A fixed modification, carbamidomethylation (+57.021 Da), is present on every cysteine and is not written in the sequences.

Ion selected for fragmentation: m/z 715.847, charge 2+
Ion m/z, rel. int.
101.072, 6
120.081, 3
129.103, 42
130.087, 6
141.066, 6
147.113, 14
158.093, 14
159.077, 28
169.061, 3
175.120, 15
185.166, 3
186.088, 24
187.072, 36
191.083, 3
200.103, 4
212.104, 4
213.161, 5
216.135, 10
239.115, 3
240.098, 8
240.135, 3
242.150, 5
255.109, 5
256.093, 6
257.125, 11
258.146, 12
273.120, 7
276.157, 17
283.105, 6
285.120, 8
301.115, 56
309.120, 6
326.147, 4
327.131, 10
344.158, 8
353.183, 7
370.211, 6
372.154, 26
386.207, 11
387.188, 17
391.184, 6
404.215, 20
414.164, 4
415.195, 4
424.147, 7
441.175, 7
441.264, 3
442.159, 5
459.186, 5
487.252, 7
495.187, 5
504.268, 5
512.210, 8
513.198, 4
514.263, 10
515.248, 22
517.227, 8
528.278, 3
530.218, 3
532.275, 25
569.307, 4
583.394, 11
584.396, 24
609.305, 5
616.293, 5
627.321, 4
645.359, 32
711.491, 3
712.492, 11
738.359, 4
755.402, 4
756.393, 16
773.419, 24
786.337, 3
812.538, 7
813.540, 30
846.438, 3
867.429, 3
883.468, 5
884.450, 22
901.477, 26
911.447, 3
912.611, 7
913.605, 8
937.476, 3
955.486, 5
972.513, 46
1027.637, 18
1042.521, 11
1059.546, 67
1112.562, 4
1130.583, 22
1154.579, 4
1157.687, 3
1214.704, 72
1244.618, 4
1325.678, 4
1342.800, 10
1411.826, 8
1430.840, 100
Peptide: DANASAQQLQQEK
Chance of being right: 99%
Modified residues: none; Formula: C57H95N19O24; Calculated mass: 1429.6797 Da; Cleavages seen: 11 of 12; Protein match: Nucleoid-associated protein SRIMR7_18125 (SRIMR7_18125, A0ABY3Z3F3); Residues: 88-100; Precursor neutral mass: 1429.679 Da
Peak identities:
- y1, 147.113
- y2, 276.157
- y3, 404.215
- y4, 532.275
- y5, 645.359
- y6, 773.419
- y7, 901.477
- y8, 972.513
- y9, 1059.546
- y10, 1130.583
- y11, 1244.618
- b2, 187.072
- b3, 301.115
- b4, 372.154
- b5, 459.186
- b6, 530.218
- b8, 786.337
- y1-18, 129.103
- y1-17, 130.087
- y2-18, 258.146
- y3-18, 386.207
- y3-17, 387.188
- y4-18, 514.263
- y4-17, 515.248
- y6-18, 755.402
- y6-17, 756.393
- y7-18, 883.468
- y7-17, 884.450
- y8-17, 955.486
- y9-17, 1042.521
- b2-18, 169.061
- b3-18, 283.105
- b5-18, 441.175
- b5-17, 442.159
- b6-18, 512.210
- b6-17, 513.198
- a2, 159.077
- a3, 273.120
- a4, 344.158
- internal AN-28, 158.093
- internal AN, 186.088
- internal AQ, 200.103
- internal QL, 242.150
- internal QQ, 257.125
- internal QQL, 370.211
- internal SAQQ, 415.195
- immonium Q, 101.072

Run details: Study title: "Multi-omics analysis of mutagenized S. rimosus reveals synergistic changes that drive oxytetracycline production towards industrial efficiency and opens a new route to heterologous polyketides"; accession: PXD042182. Source organism: Streptomyces rimosus subsp. rimosus. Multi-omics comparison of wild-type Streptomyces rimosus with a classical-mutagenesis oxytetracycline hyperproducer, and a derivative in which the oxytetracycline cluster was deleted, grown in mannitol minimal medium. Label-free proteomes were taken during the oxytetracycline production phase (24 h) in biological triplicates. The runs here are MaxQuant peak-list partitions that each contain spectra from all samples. Sample details: material: cells. Digestion enzyme: trypsin. Mass spectrometer used: Q Exactive HF. Fragment peaks have been charge-reduced to 1+ wherever their charge could be determined.